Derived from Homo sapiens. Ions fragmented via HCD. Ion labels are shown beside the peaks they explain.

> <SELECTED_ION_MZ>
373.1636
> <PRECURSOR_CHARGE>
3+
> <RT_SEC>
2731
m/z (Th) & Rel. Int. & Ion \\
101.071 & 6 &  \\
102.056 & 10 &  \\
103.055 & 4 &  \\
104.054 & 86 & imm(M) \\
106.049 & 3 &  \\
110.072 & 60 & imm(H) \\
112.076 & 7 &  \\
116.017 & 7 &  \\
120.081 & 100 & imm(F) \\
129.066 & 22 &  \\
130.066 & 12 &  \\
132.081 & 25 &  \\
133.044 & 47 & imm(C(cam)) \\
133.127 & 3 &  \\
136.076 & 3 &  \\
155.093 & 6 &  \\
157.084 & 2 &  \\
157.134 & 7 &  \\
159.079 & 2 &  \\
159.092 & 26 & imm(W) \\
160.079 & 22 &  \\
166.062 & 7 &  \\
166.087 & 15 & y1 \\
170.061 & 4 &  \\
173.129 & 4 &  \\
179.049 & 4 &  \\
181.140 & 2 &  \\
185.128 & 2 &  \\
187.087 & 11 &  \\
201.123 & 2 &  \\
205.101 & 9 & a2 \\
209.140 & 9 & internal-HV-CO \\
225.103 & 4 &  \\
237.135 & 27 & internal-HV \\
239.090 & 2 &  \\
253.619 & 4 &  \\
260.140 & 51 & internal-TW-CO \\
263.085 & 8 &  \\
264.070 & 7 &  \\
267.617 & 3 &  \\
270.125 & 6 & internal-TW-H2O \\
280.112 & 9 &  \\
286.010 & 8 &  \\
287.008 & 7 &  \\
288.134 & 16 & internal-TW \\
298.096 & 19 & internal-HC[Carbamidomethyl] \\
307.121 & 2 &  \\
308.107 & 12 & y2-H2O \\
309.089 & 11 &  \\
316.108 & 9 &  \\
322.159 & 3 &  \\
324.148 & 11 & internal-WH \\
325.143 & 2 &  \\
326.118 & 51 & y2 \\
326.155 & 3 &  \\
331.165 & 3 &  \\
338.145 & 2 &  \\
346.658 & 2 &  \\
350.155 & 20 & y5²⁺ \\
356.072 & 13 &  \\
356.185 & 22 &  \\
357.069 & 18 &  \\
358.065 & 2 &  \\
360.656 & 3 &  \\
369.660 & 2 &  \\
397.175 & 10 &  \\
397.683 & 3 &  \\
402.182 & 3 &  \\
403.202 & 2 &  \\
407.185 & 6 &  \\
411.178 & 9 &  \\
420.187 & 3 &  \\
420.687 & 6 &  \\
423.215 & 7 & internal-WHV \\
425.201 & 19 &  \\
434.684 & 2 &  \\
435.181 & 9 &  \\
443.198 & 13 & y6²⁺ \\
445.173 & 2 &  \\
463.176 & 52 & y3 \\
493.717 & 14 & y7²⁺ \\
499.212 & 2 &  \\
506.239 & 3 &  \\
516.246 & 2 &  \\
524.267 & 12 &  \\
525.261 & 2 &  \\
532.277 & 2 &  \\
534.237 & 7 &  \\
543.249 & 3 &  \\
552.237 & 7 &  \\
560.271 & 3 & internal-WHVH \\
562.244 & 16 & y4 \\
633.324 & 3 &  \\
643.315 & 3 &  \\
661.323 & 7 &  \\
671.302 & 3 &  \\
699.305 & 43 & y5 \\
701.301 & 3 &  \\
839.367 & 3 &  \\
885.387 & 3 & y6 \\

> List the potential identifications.
  MTWHVHC[Carbamidomethyl]F (0.99)